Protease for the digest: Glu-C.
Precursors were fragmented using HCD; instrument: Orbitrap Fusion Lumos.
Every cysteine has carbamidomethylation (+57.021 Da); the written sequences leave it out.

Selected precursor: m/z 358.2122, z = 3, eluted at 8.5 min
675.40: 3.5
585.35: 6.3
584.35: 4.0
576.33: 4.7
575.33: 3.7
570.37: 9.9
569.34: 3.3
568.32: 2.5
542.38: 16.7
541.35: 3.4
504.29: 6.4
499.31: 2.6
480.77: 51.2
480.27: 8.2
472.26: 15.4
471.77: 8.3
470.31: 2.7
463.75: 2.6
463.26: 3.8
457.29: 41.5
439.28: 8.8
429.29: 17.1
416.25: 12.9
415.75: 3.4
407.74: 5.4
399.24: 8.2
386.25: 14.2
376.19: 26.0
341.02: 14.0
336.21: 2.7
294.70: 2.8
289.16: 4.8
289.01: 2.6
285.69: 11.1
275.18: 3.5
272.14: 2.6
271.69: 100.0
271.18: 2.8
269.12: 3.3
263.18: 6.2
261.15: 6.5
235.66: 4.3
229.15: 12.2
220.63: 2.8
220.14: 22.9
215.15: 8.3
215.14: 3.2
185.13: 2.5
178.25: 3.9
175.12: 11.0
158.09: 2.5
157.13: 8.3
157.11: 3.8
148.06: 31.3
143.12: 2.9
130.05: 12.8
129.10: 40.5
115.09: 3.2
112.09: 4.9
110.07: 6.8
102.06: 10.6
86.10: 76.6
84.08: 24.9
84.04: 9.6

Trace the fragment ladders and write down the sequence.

Precursor m/z 358.2122, charge 3+, neutral mass 1071.615 Da.

Reading from the C-terminal end, the y series starts at water plus a proton (19.018):
y1 175.12: +156.10 = R
y2 289.16: +114.04 = N
y3 376.19: +87.03 = S
y4 504.29: +128.10 = K
y5 575.33: +71.04 = A
Subtract the last y ion from the whole peptide (MH+): 497.29 = residues not identified by this step

b fragments, read from the N-terminus, starting with one proton (1.007):
b(n) 399.24: +398.23 = residues not identified by this step
b(n) 569.34: +170.10 = a gap that may be A + V, or G + L/I (this step gives no order)

Given the precursor mass, the b ion at 399.24 and the y ion at 575.33 break bonds that are 99.06 apart: V

Together the steps give [398.23 Da]VAKSNR, with each open stretch written as its mass.

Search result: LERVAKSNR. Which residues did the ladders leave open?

The gap of 398.23 is LER, calculated 398.228.
Peptide mass: 1071.615 Da (calculated).

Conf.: 99%
Annotation:
- imm L/I, 86.10
- y3+, 376.19
- imm K-NH3, 84.08
- y1+, 175.12
- imm E, 102.06
- imm E-H2O, 84.04
- b3+, 399.24
- y8++, 480.27
- y4+, 504.29
- imm R-NH3, 112.09
- y2+, 289.16
- y1-H2O+, 157.11
- y5+, 575.33
- a5+, 541.35
- y7++, 415.75
- b5+, 569.34
- a2+, 215.14
- y2-NH3+, 272.14
- y1-NH3+, 158.09